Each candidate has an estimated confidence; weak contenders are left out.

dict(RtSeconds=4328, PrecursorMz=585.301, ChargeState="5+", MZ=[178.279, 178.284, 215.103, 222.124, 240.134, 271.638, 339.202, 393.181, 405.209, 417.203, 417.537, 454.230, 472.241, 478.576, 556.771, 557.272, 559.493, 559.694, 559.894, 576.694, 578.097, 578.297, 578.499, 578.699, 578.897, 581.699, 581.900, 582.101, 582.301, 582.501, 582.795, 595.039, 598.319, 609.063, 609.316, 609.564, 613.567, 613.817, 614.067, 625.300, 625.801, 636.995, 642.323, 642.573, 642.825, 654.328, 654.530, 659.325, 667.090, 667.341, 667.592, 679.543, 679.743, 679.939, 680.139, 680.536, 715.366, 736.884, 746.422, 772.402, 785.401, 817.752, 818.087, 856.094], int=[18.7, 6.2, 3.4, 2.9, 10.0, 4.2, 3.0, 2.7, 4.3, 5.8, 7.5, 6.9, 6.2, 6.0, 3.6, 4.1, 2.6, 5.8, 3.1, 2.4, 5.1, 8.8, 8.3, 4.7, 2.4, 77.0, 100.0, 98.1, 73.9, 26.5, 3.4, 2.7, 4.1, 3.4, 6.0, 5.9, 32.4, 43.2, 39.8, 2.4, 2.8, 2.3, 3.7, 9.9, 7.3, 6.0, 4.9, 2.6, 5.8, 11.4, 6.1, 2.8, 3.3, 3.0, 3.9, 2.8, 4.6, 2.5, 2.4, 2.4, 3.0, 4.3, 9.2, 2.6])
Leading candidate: EKVDPYLRPLYDALHDVLGADHTER 0.90
PTMs: none; Share of listed intensity explained: 62%; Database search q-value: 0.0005; Source protein: PhoH-like protein (phoH, P46343); Location: 185-209
Annotated peaks: b(2)-H2O 240.134, y(4) 2+ 271.638, b(3)-H2O 339.202, y(7) 2+ 393.181, y(3) 405.209, y(11) 3+ 417.203, y(11) 3+ iso1 417.537, b(4)-H2O 454.230, b(4) 472.241, y(13) 3+ 478.576, y(10) 2+ 556.771, y(10) 2+ iso1 557.272, y(24) 5+ 559.493, y(24) 5+ iso1 559.694, y(24) 5+ iso2 559.894, prec-H2O 5+ 581.699, prec-NH3 5+ 581.900, prec-NH3 5+ iso1 582.101, prec-NH3 5+ iso2 582.301, prec-NH3 5+ iso3 582.501, y(11) 2+ 625.300, y(11) 2+ iso1 625.801, y(20) 3+ 785.401, y(21) 3+ 817.752, y(21) 3+ iso1 818.087, y(22) 3+ 856.094

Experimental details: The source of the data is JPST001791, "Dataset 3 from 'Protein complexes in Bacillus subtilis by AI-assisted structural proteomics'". Sampled organism(s): Bacillus subtilis subsp. subtilis str. 168. Experimental condition: strain: 168; material: cells, soluble proteome; treatment: in-cell crosslinking with DSSO; extract: crosslinked peptides enriched by cation exchange and size exclusion chromatography. The peptides result from digestion with trypsin. MS used: Orbitrap Fusion Lumos.